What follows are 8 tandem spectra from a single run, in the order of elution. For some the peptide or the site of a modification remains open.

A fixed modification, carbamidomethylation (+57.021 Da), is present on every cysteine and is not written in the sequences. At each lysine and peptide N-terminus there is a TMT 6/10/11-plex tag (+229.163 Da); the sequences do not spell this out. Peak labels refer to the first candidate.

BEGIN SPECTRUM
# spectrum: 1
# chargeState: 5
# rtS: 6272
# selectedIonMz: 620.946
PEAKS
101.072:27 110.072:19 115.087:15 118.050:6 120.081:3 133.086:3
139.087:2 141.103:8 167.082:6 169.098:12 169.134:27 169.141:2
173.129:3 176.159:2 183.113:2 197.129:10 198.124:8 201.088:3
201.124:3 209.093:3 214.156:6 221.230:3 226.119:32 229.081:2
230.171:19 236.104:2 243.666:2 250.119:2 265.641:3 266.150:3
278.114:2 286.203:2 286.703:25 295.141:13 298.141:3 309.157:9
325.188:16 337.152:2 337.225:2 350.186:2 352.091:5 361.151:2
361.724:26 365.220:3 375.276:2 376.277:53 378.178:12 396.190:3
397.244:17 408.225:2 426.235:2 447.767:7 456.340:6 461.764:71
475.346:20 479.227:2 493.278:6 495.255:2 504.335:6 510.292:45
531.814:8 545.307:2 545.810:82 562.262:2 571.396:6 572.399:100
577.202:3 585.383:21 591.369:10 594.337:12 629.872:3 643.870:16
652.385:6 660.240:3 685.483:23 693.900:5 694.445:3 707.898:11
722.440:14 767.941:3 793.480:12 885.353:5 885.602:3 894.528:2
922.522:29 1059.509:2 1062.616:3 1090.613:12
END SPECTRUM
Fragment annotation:
572.399,y3
545.810,b8++
461.764,b6++
376.277,y1
510.292,b7++
226.119,QP internal
922.522,b6
169.134,PV-CO internal
101.072,Q immonium
361.724,b4++
286.703,y3++
685.483,y4
585.383,b3
475.346,y2
230.171,whole tag
110.072,H immonium
397.244,b5++
643.870,b10++
325.188,PVQ internal
722.440,b4
594.337,b9++
793.480,b5
169.098,PA internal
1090.613,b8
707.898,b11++
197.129,PV internal
141.103,PA-CO internal
198.124,QP-CO internal
456.340,b2
493.278,PAPVQ internal
352.091,PSS[Phospho] internal
885.602,y6
173.129,TV-CO internal
266.150,PAP internal
365.220,PAPV internal
201.088,AE internal
1062.616,a8
201.124,TV internal
694.445,a4
298.141,AEP internal
577.202,PQPSS[Phospho] internal
894.528,a6
426.235,PQTV internal
183.113,TV-H2O internal
Possible sequences: {"LLEHAEPAPVQPQPSS[Phospho]PQTVLPVK": "likely, 80%", "LLEHAEPAPVQPQPS[Phospho]SPQTVLPVK": "long shot, 15%"}
The peaks do not settle the modification site.

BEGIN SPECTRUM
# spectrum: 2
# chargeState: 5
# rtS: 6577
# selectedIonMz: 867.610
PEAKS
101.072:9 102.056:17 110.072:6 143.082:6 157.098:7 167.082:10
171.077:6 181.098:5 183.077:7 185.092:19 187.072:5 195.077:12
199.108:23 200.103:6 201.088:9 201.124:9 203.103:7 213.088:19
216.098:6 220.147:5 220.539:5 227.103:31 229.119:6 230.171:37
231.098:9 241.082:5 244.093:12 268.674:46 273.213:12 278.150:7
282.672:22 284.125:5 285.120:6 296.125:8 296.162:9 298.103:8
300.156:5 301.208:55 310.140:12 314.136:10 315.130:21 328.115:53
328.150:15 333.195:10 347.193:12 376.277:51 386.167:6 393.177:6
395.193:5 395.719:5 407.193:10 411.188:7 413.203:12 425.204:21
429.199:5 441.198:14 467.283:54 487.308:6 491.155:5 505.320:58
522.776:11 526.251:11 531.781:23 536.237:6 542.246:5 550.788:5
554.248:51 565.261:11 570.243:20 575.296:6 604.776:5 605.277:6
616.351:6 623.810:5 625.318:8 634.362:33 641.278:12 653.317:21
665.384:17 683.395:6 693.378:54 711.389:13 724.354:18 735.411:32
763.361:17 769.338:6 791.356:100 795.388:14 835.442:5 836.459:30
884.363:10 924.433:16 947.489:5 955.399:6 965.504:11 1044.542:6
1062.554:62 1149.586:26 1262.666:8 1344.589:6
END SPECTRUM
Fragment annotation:
791.356,b5
1062.554,y7
505.320,y2
301.208,b1
467.283,b3-H3PO4
693.378,b5-H3PO4
328.115,PDD internal
376.277,y1
554.248,PPTEE internal
230.171,whole tag
634.362,y3
735.411,y4
227.103,PE internal
836.459,y5
1149.586,y8
199.108,PT internal
531.781,y7++
315.130,AQD internal
425.204,EPPT internal
653.317,PPTEEV internal
570.243,PDDLE internal
213.088,PD internal
185.092,SP internal
102.056,E immonium
763.361,a5
328.150,PTE internal
441.198,PDDL internal
641.278,PDDLEA internal
310.140,PTE-H2O internal
273.213,a1
244.093,QD internal
522.776,y7-H2O++
965.504,y6
565.261,b3
314.136,TPD internal
167.082,SP-H2O internal
231.098,TE internal
101.072,Q immonium
201.124,LS internal
296.162,PPT internal
201.088,AE internal
296.125,TPD-H2O internal
1262.666,y9
157.098,SP-CO internal
278.150,PPT-H2O internal
183.077,AE-H2O internal
203.103,TT internal
229.119,EV internal
216.098,TN internal
143.082,AA internal
386.167,AQDA internal
575.296,y8++
200.103,AQ internal
1344.589,b10
616.351,y3-H2O
487.308,y2-H2O
1044.542,y7-H2O
491.155,PS[Phospho]PE internal
181.098,PT-H2O internal
947.489,y6-H2O
300.156,EVA internal
429.199,EEVA internal
187.072,DA internal
Possible sequences: {"APS[Phospho]PEPPTEEVAAETNSTPDDLEAQDALSPETTEEK": "very likely, 90%"}

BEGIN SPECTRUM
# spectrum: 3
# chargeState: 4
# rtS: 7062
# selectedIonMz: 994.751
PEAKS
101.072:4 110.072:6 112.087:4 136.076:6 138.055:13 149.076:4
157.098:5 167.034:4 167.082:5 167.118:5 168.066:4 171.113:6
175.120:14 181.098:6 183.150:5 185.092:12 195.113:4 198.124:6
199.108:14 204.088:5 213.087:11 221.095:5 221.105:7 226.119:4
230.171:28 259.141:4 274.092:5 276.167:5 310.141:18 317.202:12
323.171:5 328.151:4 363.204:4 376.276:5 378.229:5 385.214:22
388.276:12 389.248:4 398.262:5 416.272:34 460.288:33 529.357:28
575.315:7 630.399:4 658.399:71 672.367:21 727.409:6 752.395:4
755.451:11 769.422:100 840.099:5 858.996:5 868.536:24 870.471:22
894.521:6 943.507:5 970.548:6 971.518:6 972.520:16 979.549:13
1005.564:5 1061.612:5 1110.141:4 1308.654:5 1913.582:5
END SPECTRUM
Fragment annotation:
769.422,y7
658.399,b4
416.272,b2
460.288,y4
529.357,b3
230.171,whole tag
868.536,b6
385.214,y7++
870.471,y8
672.367,y6
310.141,PPD internal
199.108,PT internal
175.120,y1
388.276,a2
185.092,SP internal
317.202,b1
755.451,b5
213.087,PD internal
575.315,y5
971.518,y9
171.113,VA internal
181.098,PT-H2O internal
167.118,PP-CO internal
167.082,SP-H2O internal
157.098,SP-CO internal
276.167,y2
398.262,b2-H2O
752.395,y7-NH3
195.113,PP internal
259.141,y2-NH3
630.399,a4
112.087,R-NH3 immonium
328.151,PTE internal
389.248,y3
Possible sequences: {"SVIEPLPVT[Phospho]PTRDVATS[Phospho]PISPTENNTTPPDALTR": "long shot, 25%", "SVIEPLPVT[Phospho]PTRDVATSPIS[Phospho]PTENNTTPPDALTR": "long shot, 20%", "SVIEPLPVTPTRDVATS[Phospho]PIS[Phospho]PTENNTTPPDALTR": "long shot, 15%", "something unlisted": "toss-up, 40%"}
The peaks do not settle the modification site.

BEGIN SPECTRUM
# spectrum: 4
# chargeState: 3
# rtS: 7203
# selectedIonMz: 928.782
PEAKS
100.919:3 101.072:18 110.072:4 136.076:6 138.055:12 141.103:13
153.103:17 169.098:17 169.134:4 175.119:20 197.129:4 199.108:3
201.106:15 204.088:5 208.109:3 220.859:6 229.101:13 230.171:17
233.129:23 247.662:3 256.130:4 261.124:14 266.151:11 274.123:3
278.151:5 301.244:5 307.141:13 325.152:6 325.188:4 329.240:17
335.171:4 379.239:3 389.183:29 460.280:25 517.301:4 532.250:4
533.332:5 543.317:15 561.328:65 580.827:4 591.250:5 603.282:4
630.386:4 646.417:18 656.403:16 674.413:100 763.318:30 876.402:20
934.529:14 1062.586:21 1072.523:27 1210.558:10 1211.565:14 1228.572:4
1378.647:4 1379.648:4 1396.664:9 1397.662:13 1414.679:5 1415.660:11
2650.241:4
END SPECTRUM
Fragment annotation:
674.413,b4
561.328,b3
763.318,y7
389.183,PYQ internal
1072.523,y10
460.280,b2
233.129,PY-CO internal
1062.586,b7
175.119,y1
876.402,y8
101.072,Q immonium
646.417,a4
329.240,b1
230.171,whole tag
169.098,PA internal
656.403,b4-H2O
543.317,b3-H2O
201.106,PM-CO internal
934.529,b6
261.124,PY internal
141.103,PA-CO internal
1397.662,y14-H3PO4 isotope
229.101,PM internal
1396.664,y14-H3PO4
136.076,Y immonium
301.244,a1
533.332,a3
256.130,PAS internal
532.250,y5
603.282,y6
169.134,PV-CO internal
1228.572,y12-H3PO4
197.129,PV internal
274.123,IC internal
Possible sequences: {"VMTIPYQPMPASS[Phospho]PVICAGGQDR": "very likely, 85%", "VMTIPYQPMPAS[Phospho]SPVICAGGQDR": "long shot, 10%"}
The peaks do not settle the modification site.

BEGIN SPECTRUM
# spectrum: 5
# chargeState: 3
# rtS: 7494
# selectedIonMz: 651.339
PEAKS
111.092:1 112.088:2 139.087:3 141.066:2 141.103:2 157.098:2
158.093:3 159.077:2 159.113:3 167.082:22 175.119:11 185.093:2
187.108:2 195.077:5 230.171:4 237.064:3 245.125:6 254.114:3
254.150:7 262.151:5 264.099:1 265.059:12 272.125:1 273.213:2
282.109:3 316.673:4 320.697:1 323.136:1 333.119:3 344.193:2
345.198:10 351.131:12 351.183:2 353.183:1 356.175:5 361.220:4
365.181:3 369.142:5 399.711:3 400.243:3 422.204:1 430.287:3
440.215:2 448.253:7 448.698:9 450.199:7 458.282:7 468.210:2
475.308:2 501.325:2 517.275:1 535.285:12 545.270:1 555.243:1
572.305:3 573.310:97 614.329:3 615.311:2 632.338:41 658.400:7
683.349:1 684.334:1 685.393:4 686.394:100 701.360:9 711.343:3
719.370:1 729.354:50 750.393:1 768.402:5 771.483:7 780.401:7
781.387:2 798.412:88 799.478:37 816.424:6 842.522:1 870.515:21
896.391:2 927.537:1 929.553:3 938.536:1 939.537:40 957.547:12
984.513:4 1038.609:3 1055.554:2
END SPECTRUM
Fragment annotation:
686.394,b4
573.310,b3
798.412,y8-H3PO4
632.338,y6
939.537,b7-H2O
799.478,b5
167.082,PS-H2O internal
870.515,b6
957.547,b7
535.285,y5
265.059,PS[Phospho] internal
175.119,y1
345.198,b1
701.360,y7-H3PO4
448.698,y8++
771.483,a5
448.253,y4
658.400,a4
458.282,b2
245.125,y2-NH3
262.151,y2
230.171,whole tag
984.513,y10-H3PO4
316.673,y6++
361.220,y3
614.329,y6-H2O
159.113,SV-CO internal
929.553,a7
237.064,PS[Phospho]-CO internal
158.093,y1-NH3
254.114,PSS-H2O internal
399.711,y8-H3PO4++
430.287,a2
1038.609,b8-H2O
896.391,y8
615.311,y6-NH3
1055.554,y11-H3PO4
141.066,AS-H2O internal
351.183,y7-H3PO4++
344.193,y3-NH3
187.108,SV internal
157.098,PS-CO internal
112.088,R-NH3 immonium
185.093,PS internal
159.077,AS internal
272.125,PSS internal
842.522,a6
517.275,y5-H2O
Possible sequences: {"DLDLLASVPS[Phospho]PSSVSR": "near certain, 99%"}

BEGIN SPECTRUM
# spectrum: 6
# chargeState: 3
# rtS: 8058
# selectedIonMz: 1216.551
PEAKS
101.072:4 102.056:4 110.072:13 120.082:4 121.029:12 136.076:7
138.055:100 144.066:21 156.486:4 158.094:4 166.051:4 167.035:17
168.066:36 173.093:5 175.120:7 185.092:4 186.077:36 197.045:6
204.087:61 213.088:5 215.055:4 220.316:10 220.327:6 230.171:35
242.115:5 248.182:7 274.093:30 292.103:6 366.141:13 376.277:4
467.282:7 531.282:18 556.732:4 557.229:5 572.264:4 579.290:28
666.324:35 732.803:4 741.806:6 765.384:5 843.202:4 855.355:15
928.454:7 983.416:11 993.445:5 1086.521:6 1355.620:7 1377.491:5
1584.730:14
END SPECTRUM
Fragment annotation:
666.324,y6
230.171,whole tag
579.290,y5
531.282,b3-H3PO4
855.355,b5
1584.730,y15-CH4SO
983.416,b6
136.076,Y immonium
1355.620,y13-CH4SO
175.120,y1
928.454,y8
1086.521,y10
765.384,y7
242.115,PSG internal
102.056,E immonium
158.094,y1-NH3
101.072,Q immonium
Possible sequences: {"AM[Oxidation]T[Phospho]PEQEETASLLSSVTQGM[Oxidation]ESAYVSPSGYR": "very likely, 90%"}

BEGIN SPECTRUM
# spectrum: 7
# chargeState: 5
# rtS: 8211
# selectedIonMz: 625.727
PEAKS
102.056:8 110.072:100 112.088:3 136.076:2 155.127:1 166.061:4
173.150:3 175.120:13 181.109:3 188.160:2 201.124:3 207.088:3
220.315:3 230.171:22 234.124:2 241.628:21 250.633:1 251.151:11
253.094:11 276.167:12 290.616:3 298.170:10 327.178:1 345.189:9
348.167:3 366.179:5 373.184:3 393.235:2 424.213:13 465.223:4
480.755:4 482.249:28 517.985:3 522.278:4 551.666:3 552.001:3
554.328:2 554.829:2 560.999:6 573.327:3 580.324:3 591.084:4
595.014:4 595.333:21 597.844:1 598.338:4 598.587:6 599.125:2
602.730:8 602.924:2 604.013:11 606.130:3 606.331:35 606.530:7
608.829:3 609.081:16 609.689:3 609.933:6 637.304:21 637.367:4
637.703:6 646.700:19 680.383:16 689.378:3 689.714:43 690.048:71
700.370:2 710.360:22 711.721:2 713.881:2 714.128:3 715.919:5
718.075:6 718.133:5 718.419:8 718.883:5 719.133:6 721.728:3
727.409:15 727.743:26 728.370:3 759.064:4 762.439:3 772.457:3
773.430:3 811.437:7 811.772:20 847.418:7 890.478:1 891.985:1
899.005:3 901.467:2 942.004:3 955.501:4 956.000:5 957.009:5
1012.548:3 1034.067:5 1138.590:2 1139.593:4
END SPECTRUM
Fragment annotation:
110.072,H immonium
690.048,b11+++ isotope
689.714,b11+++
482.249,y4-H3PO4
727.743,b12+++ isotope
710.360,y6-H3PO4
230.171,whole tag
595.333,y5-H3PO4
637.304,b3
241.628,y4-H3PO4++
811.772,b14+++ isotope
646.700,b10+++
727.409,b12+++
424.213,y7-H3PO4++
175.120,y1
276.167,y2
253.094,HD internal
604.013,b9+++
251.151,LH internal
298.170,y5-H3PO4++
345.189,y3-H3PO4
102.056,E immonium
847.418,y7-H3PO4
811.437,b14+++
560.999,b8+++
366.179,LHD internal
1034.067,b11++
522.278,b2
480.755,y8-H3PO4++
517.985,b7+++
290.616,y4++
112.088,R-NH3 immonium
606.130,precursor-H3PO4^5
393.235,b1
136.076,Y immonium
554.829,b5++ isotope
554.328,b5++
597.844,b6++
Possible sequences: {"YEDIKSKEEQELHDIHS[Phospho]TR": "very likely, 95%"}

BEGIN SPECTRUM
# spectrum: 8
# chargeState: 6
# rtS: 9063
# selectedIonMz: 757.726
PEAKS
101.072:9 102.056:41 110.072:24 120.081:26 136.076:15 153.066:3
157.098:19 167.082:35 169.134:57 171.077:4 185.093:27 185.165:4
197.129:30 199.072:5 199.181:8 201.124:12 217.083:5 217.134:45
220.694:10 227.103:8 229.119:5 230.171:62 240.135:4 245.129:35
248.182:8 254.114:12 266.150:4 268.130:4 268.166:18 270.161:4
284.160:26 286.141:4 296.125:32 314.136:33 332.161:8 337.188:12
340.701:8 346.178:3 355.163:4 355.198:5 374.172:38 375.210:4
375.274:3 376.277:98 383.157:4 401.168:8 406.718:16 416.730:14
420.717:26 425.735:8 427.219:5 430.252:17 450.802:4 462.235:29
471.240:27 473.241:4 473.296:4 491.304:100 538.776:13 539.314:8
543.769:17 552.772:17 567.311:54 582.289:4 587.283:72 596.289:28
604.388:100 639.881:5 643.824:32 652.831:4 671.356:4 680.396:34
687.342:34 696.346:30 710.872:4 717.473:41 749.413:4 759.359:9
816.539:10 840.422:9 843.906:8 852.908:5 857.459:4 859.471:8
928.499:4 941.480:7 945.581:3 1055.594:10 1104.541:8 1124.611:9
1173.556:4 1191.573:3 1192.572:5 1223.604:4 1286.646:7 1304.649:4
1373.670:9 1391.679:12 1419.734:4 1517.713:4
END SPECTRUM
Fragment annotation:
491.304,y2
604.388,y3
376.277,y1
587.283,b8-H2O++
230.171,whole tag
169.134,PV-CO internal
567.311,b3
217.134,PF-CO internal
102.056,E immonium
717.473,y4
374.172,PFE internal
245.129,PF internal
167.082,SP-H2O internal
687.342,b10-H2O++
680.396,b4
314.136,PSE internal
296.125,PSE-H2O internal
643.824,b9-H2O++
696.346,b10++
197.129,PV internal
462.235,b6-H2O++
596.289,b8++
185.093,SP internal
471.240,b6++
120.081,F immonium
284.160,b3++
420.717,b5++
110.072,H immonium
157.098,SP-CO internal
268.166,PVA internal
430.252,b2
552.772,b7++
543.769,b7-H2O++
136.076,Y immonium
201.124,SL internal
1391.679,b10
816.539,y5
840.422,b5
1373.670,b10-H2O
227.103,PE internal
1104.541,b7
401.168,SPSE internal
539.314,a3
843.906,b13-H2O++
340.701,b4++
1286.646,b9-H2O
941.480,b6
852.908,b13++
199.072,SE-H2O internal
217.083,SE internal
1192.572,b8 isotope
355.198,PVAS internal
229.119,VE internal
427.219,PSEL internal
1173.556,b8-H2O
652.831,b9++
473.296,y6++
473.241,PFEV internal
1304.649,b9
1191.573,b8
945.581,y6
Possible sequences: {"AEHICTYSLSPSELPVASVEKDSPES[Phospho]PFEVIIDK": "long shot, 25%", "AEHICTYSLSPSELPVASVEKDS[Phospho]PESPFEVIIDK": "long shot, 20%", "AEHICTYSLSPS[Phospho]ELPVASVEKDSPESPFEVIIDK": "long shot, 20%", "AEHICTYSLS[Phospho]PSELPVASVEKDSPESPFEVIIDK": "long shot, 15%", "something unlisted": "long shot, 20%"}
The peaks do not settle the modification site.

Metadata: Source species: Mus musculus. Conditions of this sample: method: TMT labelled, phosphopeptide enrichment, LC-MS/MS. Digested with trypsin. Dissociation method: HCD.